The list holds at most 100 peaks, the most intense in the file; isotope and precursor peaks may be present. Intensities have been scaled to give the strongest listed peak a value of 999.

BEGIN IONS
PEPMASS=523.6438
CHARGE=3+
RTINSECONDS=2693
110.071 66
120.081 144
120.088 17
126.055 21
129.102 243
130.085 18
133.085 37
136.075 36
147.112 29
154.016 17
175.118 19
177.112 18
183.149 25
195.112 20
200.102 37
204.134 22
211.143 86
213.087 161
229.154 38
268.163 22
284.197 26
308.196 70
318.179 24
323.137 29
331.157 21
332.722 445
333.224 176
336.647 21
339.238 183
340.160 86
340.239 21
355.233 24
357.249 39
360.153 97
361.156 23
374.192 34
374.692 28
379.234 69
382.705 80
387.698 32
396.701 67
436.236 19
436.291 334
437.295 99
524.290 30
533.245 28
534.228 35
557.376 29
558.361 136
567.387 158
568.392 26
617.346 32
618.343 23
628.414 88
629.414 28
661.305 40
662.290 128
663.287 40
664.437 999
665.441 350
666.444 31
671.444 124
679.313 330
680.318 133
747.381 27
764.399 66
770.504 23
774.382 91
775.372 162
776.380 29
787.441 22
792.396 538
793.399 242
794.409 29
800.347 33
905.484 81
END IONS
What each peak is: H immonium (110.071); internal PP (195.112); y2-H2O (211.143); y2 (229.154); y5(2+) (284.197); internal LPP (308.196); b6-H2O(2+) (331.157); y6(2+) (332.722); y6(2+)+i (333.224); y3-H2O (339.238); b6(2+) (340.160); y3-H2O+i (340.239); internal QLL (355.233); y3 (357.249); b7-H2O(2+) (387.698); b7(2+) (396.701); internal PPLK (436.291); internal PPLK+i (437.295); b5-H2O (533.245); b5-NH3 (534.228); y5 (567.387); y5+i (568.392); b6-H2O (661.305); b6-NH3 (662.290); b6-NH3+i (663.287); y6 (664.437); y6+i (665.441); y6+2i (666.444); b6 (679.313); b6+i (680.318); a7 (764.399); b7-H2O (774.382); b7-NH3 (775.372); b7-NH3+i (776.380); b7 (792.396); b7+i (793.399); b7+2i (794.409); b8 (905.484)
Proposed peptide: QGHLDQLLPPLKPL [very high, 99%]
Modified residues: none
Elemental formula: C73H121N19O19
Error: +0.6 ppm
Backbone bonds with an ion: 6 of 13
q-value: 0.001
Source protein: Protein disulfide-isomerase (NEZAVI_LOCUS9495, A0A9P0HDX3)
Taxon: Nezara viridula
Cleavage: one end was not made by the enzyme
Order taken from the database: Q1-Q6, P10-L11, P13-L14

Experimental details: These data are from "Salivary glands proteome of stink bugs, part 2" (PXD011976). The specimen is from Nezara viridula. The sample: material: salivary glands; sex and stage: mature female; extract: soluble protein extract, trypsin digest. Digested with trypsin. MS instrument: Q Exactive Plus.